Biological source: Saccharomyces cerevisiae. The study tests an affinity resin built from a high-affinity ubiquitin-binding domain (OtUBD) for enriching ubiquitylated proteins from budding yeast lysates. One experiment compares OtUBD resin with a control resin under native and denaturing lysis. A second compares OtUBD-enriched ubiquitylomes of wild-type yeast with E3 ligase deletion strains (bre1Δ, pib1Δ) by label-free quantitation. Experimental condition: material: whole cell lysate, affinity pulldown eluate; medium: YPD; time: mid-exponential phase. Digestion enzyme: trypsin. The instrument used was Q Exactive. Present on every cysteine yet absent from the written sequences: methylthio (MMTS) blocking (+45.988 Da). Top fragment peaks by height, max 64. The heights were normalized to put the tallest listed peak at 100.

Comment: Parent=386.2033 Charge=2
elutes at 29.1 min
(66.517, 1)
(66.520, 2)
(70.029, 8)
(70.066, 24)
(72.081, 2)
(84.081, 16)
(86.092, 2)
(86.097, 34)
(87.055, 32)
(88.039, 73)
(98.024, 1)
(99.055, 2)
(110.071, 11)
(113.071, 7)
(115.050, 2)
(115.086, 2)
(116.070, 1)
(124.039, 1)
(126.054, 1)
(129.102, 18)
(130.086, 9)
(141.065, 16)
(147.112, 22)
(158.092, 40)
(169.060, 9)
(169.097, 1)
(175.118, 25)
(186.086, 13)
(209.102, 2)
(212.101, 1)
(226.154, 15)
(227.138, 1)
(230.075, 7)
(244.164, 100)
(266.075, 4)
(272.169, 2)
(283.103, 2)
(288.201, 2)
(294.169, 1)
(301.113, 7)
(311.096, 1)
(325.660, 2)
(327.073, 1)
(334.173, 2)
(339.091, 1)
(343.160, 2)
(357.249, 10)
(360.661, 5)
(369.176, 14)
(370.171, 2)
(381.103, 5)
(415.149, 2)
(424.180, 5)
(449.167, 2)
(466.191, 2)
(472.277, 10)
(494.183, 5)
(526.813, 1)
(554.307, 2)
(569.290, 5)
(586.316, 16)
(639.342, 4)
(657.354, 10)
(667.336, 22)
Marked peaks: 147.112 (y1), 244.164 (y2), 357.249 (y3), 472.277 (y4), 586.316 (y5), 657.354 (y6), 186.086 (b2), 129.102 (y1-H2O), 130.086 (y1-NH3), 226.154 (y2-H2O), 227.138 (y2-NH3), 569.290 (y5-NH3), 639.342 (y6-H2O), 169.060 (b2-NH3), 283.103 (b3-NH3), 87.055 (a1), 158.092 (a2), 230.075 (internal ND), 301.113 (internal AND), 343.160 (internal NDL), 70.066 (imm. P), 84.081 (imm. K-NH3), 86.097 (imm. L/I), 88.039 (imm. D)
Ranked matches:
1) NANDLPK [99%]
PTMs: none | Chemical formula: C32H54N10O12 | Calculated monoisotopic mass: 770.3923 Da | Precursor error: -0.3 ppm | Explained intensity: 73% | Backbone bonds with an ion: 6 of 6 | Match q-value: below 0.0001 | Taxon: Saccharomyces cerevisiae | Residues the ladder does not order: none